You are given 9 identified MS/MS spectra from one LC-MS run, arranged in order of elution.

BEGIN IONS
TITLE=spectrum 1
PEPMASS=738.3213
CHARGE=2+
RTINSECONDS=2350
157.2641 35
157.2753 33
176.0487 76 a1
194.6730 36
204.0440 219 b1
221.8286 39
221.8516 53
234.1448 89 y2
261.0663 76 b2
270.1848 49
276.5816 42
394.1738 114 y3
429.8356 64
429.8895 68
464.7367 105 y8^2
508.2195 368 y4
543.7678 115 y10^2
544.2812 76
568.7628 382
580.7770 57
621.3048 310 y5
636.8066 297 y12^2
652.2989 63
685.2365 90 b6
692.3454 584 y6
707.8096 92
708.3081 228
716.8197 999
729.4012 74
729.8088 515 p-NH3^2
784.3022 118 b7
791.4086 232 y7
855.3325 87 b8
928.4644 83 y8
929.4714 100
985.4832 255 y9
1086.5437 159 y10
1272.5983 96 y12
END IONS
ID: [+43.0058]-C[+57.0215]GETGHVAINC[+57.0215]SK, confident
Modifications: carbamylation on the N-terminus, carbamidomethylation on C1 and carbamidomethylation on C11
Molecular formula: C57H94N20O22S2
Precursor error: -0.8 ppm
Bond coverage: 11 of 12
Observed mass: 1474.628 Da
Order not fixed by the main ion series: S12-K13

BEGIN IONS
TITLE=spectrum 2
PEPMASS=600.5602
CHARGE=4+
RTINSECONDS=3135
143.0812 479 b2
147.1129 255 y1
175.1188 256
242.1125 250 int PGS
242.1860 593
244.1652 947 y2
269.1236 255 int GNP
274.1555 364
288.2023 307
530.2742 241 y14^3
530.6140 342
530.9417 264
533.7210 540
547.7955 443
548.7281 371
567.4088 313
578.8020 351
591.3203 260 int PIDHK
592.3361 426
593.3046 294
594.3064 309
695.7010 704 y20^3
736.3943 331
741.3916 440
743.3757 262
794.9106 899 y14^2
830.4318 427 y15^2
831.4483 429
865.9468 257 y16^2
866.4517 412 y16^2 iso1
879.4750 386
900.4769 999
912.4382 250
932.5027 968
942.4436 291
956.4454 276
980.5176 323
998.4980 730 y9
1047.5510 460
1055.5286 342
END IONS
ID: AAGNPGSLAAPIDHKPC[+57.0215]SAPLEPK selected as M+1, fairly confident
Modifications: carbamidomethylation on C17
Molecular formula: C104H168N30O33S
Bond coverage: 8 of 23
Observed mass: 2398.212 Da (M+1 peak)
Order not fixed by the main ion series: G3-N4, P5-L8, P11-K15, P16-E22

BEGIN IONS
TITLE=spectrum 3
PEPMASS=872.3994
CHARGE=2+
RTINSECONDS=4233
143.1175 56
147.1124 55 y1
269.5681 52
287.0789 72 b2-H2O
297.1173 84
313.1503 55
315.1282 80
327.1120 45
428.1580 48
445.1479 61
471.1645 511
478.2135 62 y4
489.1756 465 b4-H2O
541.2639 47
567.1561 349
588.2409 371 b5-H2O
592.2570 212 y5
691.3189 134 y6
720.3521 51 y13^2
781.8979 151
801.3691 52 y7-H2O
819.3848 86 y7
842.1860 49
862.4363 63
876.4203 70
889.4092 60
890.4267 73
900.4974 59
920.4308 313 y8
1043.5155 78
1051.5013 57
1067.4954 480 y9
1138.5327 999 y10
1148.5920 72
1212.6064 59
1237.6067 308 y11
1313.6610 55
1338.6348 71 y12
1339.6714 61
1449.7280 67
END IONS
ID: [+43.0058]-TC[+57.0215]TTVAFTQVNSEDK, confident
Modifications: carbamylation on the N-terminus and carbamidomethylation on C2
Molecular formula: C71H114N20O29S
Precursor error: +3.5 ppm
Bond coverage: 11 of 14
Observed mass: 1742.784 Da
Order not fixed by the main ion series: T1-C2, S12-D14

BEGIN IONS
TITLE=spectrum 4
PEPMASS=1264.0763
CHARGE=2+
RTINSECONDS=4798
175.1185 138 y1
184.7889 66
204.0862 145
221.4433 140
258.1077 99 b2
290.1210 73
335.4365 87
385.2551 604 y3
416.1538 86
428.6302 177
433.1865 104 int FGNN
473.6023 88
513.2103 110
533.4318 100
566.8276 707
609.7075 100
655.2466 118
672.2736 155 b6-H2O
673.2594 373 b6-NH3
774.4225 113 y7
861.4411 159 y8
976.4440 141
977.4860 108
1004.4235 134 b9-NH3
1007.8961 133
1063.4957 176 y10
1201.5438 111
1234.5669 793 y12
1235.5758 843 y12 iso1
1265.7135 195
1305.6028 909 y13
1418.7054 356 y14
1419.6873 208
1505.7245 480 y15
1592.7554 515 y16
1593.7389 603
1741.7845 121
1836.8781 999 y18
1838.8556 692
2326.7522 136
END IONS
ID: EQFGNNPFSSLAGNSDSSSSQPLR selected as M+1, fairly confident
Modifications: none
Molecular formula: C105H160N32O41
Bond coverage: 12 of 23
Observed mass: 2526.138 Da (M+1 peak)
Order not fixed by the main ion series: E1-Q2, F3-N6, P7-F8, G13-N14, S15-D16, S18-Q21, P22-L23

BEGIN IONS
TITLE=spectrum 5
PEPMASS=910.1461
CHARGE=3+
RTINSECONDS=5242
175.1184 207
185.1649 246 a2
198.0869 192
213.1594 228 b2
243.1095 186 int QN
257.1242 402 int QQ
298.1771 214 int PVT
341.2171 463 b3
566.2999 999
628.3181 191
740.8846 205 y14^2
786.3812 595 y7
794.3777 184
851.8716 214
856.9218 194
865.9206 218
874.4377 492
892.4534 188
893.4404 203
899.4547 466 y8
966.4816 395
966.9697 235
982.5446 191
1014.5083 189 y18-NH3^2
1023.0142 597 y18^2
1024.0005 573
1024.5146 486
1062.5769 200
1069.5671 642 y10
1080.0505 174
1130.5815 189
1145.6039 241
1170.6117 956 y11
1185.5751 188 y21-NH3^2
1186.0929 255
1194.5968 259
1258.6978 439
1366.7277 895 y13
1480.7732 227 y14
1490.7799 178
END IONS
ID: LVQQTILC[+57.0215]YQNPVTGLLSASHEQK selected as M+1, fairly confident
Modifications: carbamidomethylation on C8
Molecular formula: C119H195N33O38S
Bond coverage: 9 of 23
Observed mass: 2727.416 Da (M+1 peak)
Order not fixed by the main ion series: L1-V2, Q4-I6, L7-Q10, P12-V13, G15-L16, S18-K24

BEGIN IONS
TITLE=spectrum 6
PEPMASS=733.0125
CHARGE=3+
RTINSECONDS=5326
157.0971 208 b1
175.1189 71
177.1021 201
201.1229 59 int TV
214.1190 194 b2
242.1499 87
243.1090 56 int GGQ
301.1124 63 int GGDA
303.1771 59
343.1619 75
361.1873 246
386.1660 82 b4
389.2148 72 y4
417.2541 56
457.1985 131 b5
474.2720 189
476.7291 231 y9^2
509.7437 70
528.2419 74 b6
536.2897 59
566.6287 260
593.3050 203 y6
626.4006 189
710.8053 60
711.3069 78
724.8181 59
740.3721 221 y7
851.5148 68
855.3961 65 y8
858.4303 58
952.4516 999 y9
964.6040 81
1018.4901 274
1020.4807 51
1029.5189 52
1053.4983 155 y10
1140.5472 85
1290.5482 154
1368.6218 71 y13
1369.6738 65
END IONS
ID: [+43.0058]-IGGDAATTVNNSTPDFGFGGQK, confident
Modifications: carbamylation on the N-terminus
Molecular formula: C93H141N27O35
Precursor error: +3.3 ppm
Bond coverage: 12 of 21
Observed mass: 2196.016 Da
Order not fixed by the main ion series: G3-D4, T7-V9, N10-S12, G17-F18, G19-K22

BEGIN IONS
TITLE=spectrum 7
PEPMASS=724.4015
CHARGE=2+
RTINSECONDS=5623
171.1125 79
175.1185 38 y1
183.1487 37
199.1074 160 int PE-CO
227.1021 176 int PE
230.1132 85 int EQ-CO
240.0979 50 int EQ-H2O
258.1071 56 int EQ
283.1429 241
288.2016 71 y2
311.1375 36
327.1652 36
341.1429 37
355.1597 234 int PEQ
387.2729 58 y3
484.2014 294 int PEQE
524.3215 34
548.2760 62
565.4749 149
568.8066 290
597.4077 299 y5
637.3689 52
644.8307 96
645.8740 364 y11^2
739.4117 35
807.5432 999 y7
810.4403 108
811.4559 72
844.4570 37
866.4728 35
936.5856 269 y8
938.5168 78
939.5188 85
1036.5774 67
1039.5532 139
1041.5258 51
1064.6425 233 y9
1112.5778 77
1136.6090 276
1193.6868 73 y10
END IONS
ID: [+43.0058]-NPEQEPIPIVLR, confident
Modifications: carbamylation on the N-terminus
Molecular formula: C64H106N18O20
Precursor error: +3.7 ppm
Bond coverage: 9 of 11
Observed mass: 1446.788 Da
Order not fixed by the main ion series: P6-I7, P8-I9

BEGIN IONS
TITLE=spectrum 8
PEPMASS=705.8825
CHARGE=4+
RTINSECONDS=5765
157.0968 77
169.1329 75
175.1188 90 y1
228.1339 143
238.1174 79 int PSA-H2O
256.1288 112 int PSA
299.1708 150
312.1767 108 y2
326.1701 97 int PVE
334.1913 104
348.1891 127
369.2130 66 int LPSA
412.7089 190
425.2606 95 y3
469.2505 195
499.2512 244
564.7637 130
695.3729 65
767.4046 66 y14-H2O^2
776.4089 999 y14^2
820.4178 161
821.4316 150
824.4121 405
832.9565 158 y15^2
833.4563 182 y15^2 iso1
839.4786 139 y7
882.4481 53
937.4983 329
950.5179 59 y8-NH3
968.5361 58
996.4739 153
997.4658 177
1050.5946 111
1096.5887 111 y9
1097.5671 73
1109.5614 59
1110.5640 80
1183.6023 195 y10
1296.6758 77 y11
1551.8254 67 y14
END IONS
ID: [+42.0106]-M[+15.9949]SSLQPVELLLPSALSEQTEALIHR, fairly confident
Modifications: acetylation on the N-terminus and oxidation on M1
Molecular formula: C123H206N32O41S
Precursor error: +9.6 ppm
Bond coverage: 9 of 24
Observed mass: 2819.501 Da
Order not fixed by the main ion series: M1-L10, P12-A14, E17-Q18, T19-L22

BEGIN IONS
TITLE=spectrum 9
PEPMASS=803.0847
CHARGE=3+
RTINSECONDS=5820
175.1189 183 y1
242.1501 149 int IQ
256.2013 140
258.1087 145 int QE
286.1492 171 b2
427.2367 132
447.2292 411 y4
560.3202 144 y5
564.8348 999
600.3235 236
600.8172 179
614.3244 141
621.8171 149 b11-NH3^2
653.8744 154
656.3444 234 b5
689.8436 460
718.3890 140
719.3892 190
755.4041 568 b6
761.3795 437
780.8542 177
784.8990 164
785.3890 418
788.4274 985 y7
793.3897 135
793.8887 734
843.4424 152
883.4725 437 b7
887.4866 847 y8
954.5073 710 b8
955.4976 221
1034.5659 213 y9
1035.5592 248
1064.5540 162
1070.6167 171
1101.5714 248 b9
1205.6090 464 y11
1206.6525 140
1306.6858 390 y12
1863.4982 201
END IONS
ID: REIQEVQAFTGNFVDLISGQR, confident
Modifications: none
Molecular formula: C105H167N31O34
Precursor error: +1.3 ppm
Bond coverage: 13 of 20
Observed mass: 2406.232 Da
Order not fixed by the main ion series: R1-E2, I3-E5, G11-N12, D15-L16, S18-Q20

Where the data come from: The sample was obtained from Homo sapiens. Recorded for this sample: strain: NB4; material: cells; medium: RPMI-1640; method: label-free nanoLC-MS/MS, Q Exactive, Top10 HCD. The peptides come from proteins digested with trypsin. Fragmentation was carried out by HCD.